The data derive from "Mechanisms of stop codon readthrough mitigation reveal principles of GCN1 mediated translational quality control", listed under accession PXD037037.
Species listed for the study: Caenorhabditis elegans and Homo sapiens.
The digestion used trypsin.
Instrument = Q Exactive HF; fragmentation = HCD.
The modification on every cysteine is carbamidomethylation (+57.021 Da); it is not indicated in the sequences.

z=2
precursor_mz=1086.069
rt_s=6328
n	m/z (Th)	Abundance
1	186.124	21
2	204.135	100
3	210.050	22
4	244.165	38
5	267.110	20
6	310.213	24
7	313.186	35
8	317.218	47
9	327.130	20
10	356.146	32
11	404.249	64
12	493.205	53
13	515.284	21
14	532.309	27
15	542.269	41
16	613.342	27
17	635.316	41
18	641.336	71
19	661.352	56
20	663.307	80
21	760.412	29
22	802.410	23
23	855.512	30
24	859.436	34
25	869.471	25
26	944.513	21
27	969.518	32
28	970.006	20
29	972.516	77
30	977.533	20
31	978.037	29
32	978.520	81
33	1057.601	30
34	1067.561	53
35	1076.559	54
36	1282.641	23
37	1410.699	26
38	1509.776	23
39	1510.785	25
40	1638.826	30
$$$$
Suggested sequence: no confident match